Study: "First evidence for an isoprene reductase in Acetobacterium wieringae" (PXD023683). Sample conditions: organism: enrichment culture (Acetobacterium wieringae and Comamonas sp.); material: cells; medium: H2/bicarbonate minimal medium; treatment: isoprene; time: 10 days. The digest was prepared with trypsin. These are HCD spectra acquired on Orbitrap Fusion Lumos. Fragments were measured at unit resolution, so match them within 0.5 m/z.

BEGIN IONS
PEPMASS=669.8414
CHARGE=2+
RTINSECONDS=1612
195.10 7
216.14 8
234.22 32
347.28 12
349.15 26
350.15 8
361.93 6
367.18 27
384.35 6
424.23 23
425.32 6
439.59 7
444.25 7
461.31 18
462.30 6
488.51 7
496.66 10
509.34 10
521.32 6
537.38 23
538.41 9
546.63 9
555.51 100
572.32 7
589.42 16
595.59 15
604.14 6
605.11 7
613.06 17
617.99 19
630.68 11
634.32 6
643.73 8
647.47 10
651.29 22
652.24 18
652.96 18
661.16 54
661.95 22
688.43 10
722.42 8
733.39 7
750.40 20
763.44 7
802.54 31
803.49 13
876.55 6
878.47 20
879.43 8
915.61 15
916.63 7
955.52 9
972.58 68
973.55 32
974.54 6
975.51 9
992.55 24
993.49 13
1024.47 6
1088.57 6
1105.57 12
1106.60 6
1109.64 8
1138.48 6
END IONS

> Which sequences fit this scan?
NDHGINVQNLSK
How sure: confident, 99%
Next best: none

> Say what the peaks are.
216.14 (y2-18); 234.22 (y2); 347.28 (y3); 349.15 (b3-18); 367.18 (b3); 424.23 (b4); 425.32 (b4 iso1); 444.25 (y4-17); 461.31 (y4); 462.30 (y4 iso1); 509.34 (a5); 537.38 (b5); 538.41 (b5 iso1); 555.51 (y10^2+); 572.32 (y5-17); 589.42 (y5); 613.06 (y11^2+); 634.32 (b6-17); 651.29 (b6); 661.16 (p-18^2+); 688.43 (y6); 722.42 (a7); 733.39 (b7-17); 750.40 (b7); 802.54 (y7); 803.49 (y7 iso1); 878.47 (b8); 879.43 (b8 iso1); 915.61 (y8); 916.63 (y8 iso1); 972.58 (y9); 973.55 (y9 iso1); 975.51 (b9-17); 992.55 (b9); 993.49 (b9 iso1); 1088.57 (b10-17); 1105.57 (b10); 1106.60 (b10 iso1); 1109.64 (y10)